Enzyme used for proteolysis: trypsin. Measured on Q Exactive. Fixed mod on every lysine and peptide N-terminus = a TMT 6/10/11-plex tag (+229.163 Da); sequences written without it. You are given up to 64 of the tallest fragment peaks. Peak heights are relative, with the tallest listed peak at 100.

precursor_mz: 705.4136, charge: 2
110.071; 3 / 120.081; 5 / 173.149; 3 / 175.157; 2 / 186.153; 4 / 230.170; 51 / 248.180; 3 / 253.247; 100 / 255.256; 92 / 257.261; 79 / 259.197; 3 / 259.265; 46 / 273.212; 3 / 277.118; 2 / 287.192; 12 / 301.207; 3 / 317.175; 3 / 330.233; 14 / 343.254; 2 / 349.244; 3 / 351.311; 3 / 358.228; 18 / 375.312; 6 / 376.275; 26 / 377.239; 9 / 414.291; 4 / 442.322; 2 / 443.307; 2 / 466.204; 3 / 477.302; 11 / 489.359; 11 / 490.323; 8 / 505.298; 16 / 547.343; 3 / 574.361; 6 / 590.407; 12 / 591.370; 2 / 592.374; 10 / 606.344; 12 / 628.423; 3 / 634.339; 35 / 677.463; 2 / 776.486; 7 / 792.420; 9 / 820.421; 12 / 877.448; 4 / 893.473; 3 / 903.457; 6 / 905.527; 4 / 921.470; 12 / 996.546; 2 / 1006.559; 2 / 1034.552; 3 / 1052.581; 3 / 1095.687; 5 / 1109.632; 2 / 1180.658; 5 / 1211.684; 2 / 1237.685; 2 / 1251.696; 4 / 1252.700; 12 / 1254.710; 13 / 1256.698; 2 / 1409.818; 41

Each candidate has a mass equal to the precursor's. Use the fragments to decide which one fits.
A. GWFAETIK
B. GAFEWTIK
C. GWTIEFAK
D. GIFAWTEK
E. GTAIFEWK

B, i.e. GAFEWTIK.

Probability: 99%
Assignments: 376.275: y1 | 489.359: y2 | 590.407: y3 | 776.486: y4 | 905.527: y5 | 287.192: b1 | 358.228: b2 | 505.298: b3 | 634.339: b4 | 820.421: b5 | 921.470: b6 | 1034.552: b7 | 903.457: b6-H2O | 259.197: a1 | 330.233: a2 | 477.302: a3 | 606.344: a4 | 792.420: a5 | 893.473: a6 | 1006.559: a7 | 1409.818: precursor | 120.081: imm(F) | 230.170: intact tag